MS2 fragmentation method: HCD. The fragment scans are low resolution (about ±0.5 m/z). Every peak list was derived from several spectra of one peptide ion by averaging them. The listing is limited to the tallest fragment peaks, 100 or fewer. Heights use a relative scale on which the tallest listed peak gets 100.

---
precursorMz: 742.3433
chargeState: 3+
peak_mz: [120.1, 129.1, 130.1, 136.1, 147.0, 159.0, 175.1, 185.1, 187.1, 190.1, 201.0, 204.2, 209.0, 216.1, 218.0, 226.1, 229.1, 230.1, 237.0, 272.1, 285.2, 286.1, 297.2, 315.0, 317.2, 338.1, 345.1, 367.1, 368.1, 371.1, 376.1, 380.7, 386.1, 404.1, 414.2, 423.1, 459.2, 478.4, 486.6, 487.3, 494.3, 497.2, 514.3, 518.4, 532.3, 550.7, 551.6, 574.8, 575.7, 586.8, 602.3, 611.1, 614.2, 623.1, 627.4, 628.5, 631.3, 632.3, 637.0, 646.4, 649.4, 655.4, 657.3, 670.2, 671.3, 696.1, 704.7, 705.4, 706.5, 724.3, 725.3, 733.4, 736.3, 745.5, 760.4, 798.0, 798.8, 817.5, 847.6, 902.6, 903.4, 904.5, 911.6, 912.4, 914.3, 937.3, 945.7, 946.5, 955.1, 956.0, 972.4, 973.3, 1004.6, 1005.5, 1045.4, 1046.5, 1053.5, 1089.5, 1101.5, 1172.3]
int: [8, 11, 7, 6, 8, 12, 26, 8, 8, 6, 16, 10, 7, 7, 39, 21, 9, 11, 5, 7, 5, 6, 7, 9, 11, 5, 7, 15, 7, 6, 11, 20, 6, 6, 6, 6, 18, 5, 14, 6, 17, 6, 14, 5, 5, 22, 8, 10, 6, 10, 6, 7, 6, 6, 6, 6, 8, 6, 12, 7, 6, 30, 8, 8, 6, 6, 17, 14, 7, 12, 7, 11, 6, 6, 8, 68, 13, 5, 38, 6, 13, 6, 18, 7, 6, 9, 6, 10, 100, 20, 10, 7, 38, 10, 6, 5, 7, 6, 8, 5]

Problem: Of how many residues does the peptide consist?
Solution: A total of 20 residues.

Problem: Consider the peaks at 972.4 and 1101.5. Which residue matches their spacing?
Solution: Spacing 129.1 -> glutamate (E), residue mass 129.0.

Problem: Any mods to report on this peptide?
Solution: Yes. Modification list: carbamidomethylation on C2.

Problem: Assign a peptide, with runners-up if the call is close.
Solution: GC[Carbamidomethyl]VSQVWVHAEPDEGDAGRR (0.99)

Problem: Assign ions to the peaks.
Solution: imm. W = 159.0, y1 = 175.1, a2 = 190.1, b2 = 218.0, y4^2 = 230.1, b3 = 317.2, y3-17 = 371.1, a4 = 376.1, y7^2 = 380.7, b4 = 404.1, y4 = 459.2, y9^2 = 486.6, b5-18 = 514.3, y11^2 = 586.8, b11^2 = 627.4, y6 or b6 = 631.3, y12^2 = 655.4, y18^3 = 670.2, y13^2 = 704.7, b13-18^2 = 724.3, b13^2 = 733.4, y7 = 760.4, y14^2 or b14^2 = 798.0, y15^2 = 847.6, y16^2 = 911.6, y17^2 = 955.1, y9 = 972.4, y9 iso1 = 973.3, y18^2 = 1004.6, b9 = 1053.5, y10 = 1101.5

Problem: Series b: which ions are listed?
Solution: b2, b3, b4, b9, b11 and b13.

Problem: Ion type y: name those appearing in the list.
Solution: y1, y4, y7, y9, y10, y11, y12, y13, y15, y16, y17 and y18.

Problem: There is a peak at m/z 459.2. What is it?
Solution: The annotation at m/z 459.2 is y4, which stands for the last 4 residues (AGRR), charge 1+.

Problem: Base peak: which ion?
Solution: Peak m/z 955.1 -> y17^2: the last 17 residues (SQVWVHAEPDEGDAGRR), charge 2+.